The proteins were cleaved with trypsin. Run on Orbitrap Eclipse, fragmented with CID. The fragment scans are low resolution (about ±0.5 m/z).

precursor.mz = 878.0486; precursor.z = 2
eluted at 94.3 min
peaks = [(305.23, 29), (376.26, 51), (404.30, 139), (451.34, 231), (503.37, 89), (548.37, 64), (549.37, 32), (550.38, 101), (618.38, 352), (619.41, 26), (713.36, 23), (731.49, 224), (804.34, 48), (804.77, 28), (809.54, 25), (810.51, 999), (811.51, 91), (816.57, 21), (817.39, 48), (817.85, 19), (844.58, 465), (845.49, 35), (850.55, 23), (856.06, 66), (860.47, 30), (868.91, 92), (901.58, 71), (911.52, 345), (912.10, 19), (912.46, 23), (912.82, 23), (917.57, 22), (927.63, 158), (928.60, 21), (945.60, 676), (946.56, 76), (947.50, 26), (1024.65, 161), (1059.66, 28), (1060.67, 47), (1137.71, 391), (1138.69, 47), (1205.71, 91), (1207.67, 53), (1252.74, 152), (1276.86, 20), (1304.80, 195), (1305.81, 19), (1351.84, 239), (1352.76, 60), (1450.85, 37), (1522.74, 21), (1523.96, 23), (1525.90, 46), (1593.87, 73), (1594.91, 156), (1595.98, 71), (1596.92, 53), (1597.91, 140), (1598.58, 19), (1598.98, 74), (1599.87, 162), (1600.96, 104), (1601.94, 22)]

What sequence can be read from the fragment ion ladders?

Converting the precursor at m/z 878.0486 (2+) to neutral mass gives 1754.083 Da.

y series (read from the C-terminus; start 19.018, water plus a proton):
y1 451.34: +432.32 = K(+304.21)
y2 550.38: +99.04 = V
y4 810.51: +260.13 = possibly E + M, or F + L/I, or L/I + M(+15.99), or P + Y (order not shown)
y5 911.52: +101.01 = T
y6 1024.65: +113.13 = L/I
y7 1137.71: +113.06 = L/I
y8 1252.74: +115.03 = D
y9 1351.84: +99.10 = V
Last y ion to whole peptide (MH+): 403.25 = V with the terminal +304.21

b series read N-terminus first; origin at a proton (1.007):
b1 404.30: +403.29 = V with the terminal +304.21
b2 503.37: +99.07 = V
b3 618.38: +115.01 = D
b4 731.49: +113.11 = L/I
b5 844.58: +113.09 = L/I
b6 945.60: +101.02 = T
b8 1205.71: +260.11 = possibly E + M, or F + L/I, or L/I + M(+15.99), or P + Y (order not shown)
b9 1304.80: +99.09 = V
Delta mass, final b ion to full peptide (MH+ minus water): 432.28 = K(+304.21)

Combined: (tmtpro)-VVDLLT[260.11]VK(tmtpro). These steps give only the mass of each gap. L is written for L/I.

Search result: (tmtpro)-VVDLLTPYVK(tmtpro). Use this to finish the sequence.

- PY: calculated 260.116, observed 260.11
Its calculated mass is 1754.084 Da, and the precursor gives 1754.083.

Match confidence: 99%
What each peak is:
376.26: a1
404.30: b1
451.34: y1
503.37: b2
550.38: y2
618.38: b3
619.41: b3 13C
731.49: b4
810.51: y4
811.51: y4 13C
816.57: a5
844.58: b5
845.49: b5 13C
868.91: p-H2O(2+)
911.52: y5
917.57: a6
927.63: b6-H2O
945.60: b6
946.56: b6 13C
1024.65: y6
1137.71: y7
1138.69: y7 13C
1205.71: b8
1252.74: y8
1276.86: a9
1304.80: b9
1305.81: b9 13C
1351.84: y9
1352.76: y9 13C